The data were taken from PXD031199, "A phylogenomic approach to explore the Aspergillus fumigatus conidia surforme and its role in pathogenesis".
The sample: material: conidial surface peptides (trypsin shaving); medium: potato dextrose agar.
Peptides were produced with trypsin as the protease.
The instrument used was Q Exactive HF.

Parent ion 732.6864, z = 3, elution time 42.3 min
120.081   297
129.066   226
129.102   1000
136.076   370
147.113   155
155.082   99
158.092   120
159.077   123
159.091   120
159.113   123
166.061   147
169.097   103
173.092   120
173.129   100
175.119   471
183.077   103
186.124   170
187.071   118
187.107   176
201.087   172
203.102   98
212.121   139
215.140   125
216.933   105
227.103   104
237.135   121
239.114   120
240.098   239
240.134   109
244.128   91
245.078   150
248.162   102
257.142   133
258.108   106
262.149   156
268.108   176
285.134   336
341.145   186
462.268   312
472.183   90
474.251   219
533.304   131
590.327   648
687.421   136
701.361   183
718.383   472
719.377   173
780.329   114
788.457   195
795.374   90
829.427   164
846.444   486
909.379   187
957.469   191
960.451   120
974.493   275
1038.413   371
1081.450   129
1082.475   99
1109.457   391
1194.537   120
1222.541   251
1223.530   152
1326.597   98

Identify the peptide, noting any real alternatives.
1) MAREYEEEALQQQGASISR 0.99

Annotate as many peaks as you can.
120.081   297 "unknown"
129.066   226 "int. GA"
129.102   1000 "unknown"
136.076   370 "Y immonium"
147.113   155 "unknown"
155.082   99 "unknown"
158.092   120 "y1-17"
159.077   123 "int. AS"
159.091   120 "unknown"
159.113   123 "unknown"
166.061   147 "unknown"
169.097   103 "unknown"
173.092   120 "int. EA-28"
173.129   100 "unknown"
175.119   471 "y1"
183.077   103 "int. EA-18"
186.124   170 "unknown"
187.071   118 "unknown"
187.107   176 "unknown"
201.087   172 "int. EA"
203.102   98 "unknown"
212.121   139 "unknown"
215.140   125 "unknown"
216.933   105 "unknown"
227.103   104 "unknown"
237.135   121 "unknown"
239.114   120 "unknown"
240.098   239 "unknown"
240.134   109 "unknown"
244.128   91 "unknown"
245.078   150 "unknown"
248.162   102 "unknown"
257.142   133 "unknown"
258.108   106 "unknown"
262.149   156 "y2"
268.108   176 "unknown"
285.134   336 "unknown"
341.145   186 "unknown"
462.268   312 "y4"
472.183   90 "unknown"
474.251   219 "unknown"
533.304   131 "y5"
590.327   648 "y6"
687.421   136 "unknown"
701.361   183 "y7-17"
718.383   472 "y7"
719.377   173 "unknown"
780.329   114 "b6"
788.457   195 "unknown"
795.374   90 "unknown"
829.427   164 "y8-17"
846.444   486 "y8"
909.379   187 "b7"
957.469   191 "y9-17"
960.451   120 "unknown"
974.493   275 "y9"
1038.413   371 "b8"
1081.450   129 "unknown"
1082.475   99 "unknown"
1109.457   391 "b9"
1194.537   120 "unknown"
1222.541   251 "b10"
1223.530   152 "unknown"
1326.597   98 "unknown"

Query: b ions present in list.
b6, b7, b8, b9 and b10.

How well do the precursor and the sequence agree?
theoretical_mz=732.6832; error=+4.4 ppm.

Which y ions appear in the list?
y1, y2, y4, y5, y6, y7, y8 and y9.

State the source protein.
60S ribosomal export protein NMD3 (ALT_3429, A0AAN4PHE3, Aspergillus lentulus), residues 429 to 447 (shared; other genes: 2).